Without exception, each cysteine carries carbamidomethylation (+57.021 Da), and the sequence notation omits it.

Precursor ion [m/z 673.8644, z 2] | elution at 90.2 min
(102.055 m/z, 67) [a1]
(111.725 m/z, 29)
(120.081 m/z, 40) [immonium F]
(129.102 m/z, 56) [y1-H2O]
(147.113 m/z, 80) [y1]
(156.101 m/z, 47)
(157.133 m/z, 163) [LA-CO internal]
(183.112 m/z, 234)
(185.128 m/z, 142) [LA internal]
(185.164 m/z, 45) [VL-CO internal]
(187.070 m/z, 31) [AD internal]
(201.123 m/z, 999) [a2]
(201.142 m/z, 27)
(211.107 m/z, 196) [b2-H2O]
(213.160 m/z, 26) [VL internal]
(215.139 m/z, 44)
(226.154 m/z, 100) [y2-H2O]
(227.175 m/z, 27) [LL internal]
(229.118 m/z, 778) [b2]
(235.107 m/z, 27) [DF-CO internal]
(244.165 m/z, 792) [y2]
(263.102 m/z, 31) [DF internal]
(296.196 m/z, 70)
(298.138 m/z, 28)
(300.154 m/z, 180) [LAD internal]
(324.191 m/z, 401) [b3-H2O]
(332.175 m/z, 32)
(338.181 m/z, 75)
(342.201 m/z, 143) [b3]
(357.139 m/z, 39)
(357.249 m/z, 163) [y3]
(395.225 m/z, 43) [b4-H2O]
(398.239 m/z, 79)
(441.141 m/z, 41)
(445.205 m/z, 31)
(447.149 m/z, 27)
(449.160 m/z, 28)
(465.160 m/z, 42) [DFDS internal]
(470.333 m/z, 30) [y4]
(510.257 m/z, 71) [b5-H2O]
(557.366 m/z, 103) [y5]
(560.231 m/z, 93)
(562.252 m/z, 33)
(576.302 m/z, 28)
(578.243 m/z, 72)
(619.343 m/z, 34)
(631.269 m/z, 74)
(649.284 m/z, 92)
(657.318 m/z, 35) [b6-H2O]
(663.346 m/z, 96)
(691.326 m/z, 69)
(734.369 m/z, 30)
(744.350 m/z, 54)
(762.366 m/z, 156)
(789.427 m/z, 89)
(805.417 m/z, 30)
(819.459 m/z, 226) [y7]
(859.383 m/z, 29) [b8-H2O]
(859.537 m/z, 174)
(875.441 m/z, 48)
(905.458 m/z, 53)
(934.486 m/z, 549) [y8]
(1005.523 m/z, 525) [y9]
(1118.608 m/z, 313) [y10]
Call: EVLADFDSLLPK
ID confidence: 99%
Modifications: none | Chemical formula: C62H99N13O20 | Theoretical neutral mass: 1345.7129 Da | Error: +1.0 ppm | Intensity explained: 76% | Backbone bonds with an ion: 9 of 11 | Neutral mass: 1345.714 Da

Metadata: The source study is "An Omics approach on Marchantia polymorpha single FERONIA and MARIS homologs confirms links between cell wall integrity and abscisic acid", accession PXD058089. The sample derives from Marchantia polymorpha. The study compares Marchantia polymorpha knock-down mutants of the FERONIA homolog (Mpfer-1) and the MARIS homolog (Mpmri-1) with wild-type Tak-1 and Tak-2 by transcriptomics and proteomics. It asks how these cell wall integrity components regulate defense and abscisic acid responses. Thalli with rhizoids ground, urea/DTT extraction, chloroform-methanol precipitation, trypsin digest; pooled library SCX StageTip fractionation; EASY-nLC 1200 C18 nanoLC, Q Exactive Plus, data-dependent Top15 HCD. Experimental condition: run type: fraction series; material: thallus with rhizoids; pooled conditions: Tak-1, Tak-2, Mpfer-1, Mpmri-1; extract: strong cation exchange fractionation; fraction: SCX fraction 6. Enzyme: trypsin. The measurements used Q Exactive Plus as the mass spectrometer and HCD for fragmentation.